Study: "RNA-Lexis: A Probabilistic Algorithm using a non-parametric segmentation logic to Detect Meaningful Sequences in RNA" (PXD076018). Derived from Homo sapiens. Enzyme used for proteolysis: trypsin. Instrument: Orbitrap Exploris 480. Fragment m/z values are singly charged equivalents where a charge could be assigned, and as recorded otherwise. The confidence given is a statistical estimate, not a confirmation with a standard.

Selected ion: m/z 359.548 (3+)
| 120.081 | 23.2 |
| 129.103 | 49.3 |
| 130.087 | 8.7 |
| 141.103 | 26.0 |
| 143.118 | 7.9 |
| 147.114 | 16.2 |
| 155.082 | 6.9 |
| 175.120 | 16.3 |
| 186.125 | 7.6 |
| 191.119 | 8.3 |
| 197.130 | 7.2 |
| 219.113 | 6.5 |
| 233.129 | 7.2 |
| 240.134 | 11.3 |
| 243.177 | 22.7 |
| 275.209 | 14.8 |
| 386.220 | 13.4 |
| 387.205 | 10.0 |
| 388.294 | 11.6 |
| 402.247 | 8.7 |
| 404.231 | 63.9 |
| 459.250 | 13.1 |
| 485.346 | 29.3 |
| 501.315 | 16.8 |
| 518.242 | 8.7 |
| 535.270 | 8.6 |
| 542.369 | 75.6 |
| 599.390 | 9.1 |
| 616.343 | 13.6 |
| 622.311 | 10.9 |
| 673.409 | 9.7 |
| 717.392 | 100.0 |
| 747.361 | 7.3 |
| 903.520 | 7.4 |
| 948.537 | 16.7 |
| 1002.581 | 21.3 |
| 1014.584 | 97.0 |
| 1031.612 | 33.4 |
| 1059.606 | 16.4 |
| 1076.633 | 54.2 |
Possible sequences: {"[Carbamidomethyl]-KAFMGPLKK": "60%", "K[Carbamidomethyl]AFMGPLKK": "10%"}
Measured neutral mass: 1075.622 Da
Assigned peaks for the leading candidate:
| m/z | ion |
|---|---|
| 542.369 | y5 |
| 404.231 | b3 |
| 1076.633 | prec |
| 129.103 | y1-H2O |
| 485.346 | y4 |
| 120.081 | imm(F) |
| 243.177 | y4²⁺ |
| 147.114 | y1 |
| 275.209 | y2 |
| 386.220 | b3-H2O |
| 388.294 | y3 |
| 240.134 | b2-NH3 |
| 387.205 | b3-NH3 |
| 673.409 | y6 |
| 518.242 | b4-NH3 |
| 130.087 | y1-NH3 |
| 535.270 | b4 |
| 186.125 | b1 |